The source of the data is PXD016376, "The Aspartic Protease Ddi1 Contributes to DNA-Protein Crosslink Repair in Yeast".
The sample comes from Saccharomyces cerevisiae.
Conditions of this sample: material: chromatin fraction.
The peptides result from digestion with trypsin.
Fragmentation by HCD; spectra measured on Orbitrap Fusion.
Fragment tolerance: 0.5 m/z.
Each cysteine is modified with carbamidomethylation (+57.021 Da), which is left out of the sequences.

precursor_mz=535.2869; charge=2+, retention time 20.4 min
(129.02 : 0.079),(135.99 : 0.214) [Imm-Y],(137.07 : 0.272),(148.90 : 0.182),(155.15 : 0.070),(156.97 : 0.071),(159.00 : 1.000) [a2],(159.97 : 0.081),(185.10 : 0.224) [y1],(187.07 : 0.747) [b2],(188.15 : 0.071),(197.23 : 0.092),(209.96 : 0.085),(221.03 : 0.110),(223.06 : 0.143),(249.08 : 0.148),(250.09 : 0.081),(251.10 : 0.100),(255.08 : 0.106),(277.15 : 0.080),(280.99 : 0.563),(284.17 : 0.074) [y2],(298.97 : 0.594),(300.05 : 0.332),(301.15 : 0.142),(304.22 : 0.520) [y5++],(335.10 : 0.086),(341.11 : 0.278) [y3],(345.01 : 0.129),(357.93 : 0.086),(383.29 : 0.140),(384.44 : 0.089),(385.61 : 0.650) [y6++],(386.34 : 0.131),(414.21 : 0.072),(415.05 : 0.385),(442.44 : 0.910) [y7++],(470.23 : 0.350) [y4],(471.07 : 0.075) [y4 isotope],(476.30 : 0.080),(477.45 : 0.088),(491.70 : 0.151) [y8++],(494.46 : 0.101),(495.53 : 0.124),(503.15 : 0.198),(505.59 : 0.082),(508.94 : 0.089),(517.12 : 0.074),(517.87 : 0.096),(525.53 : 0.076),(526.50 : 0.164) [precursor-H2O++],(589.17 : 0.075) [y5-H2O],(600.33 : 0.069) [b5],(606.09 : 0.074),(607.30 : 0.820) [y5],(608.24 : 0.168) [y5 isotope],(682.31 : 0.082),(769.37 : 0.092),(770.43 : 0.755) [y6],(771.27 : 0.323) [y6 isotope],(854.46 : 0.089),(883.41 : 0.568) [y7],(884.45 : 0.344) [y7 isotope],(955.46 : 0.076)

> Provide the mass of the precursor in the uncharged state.
1068.559 Da, which is the difference m/z − 1.00728 multiplied by 2.

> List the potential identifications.
SVLYHEGVR(+10.01)
Assignment confidence: 99%

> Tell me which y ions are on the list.
y1, y2, y3, y4, y5, y6, y7 and y8.

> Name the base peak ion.
You are looking at a2 at m/z 159.00, which corresponds to the first 2 residues (SV), charge 1+, minus CO.

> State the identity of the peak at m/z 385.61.
m/z 385.61 is labelled y6++, which refers to the last 6 residues (YHEGVR), charge 2+.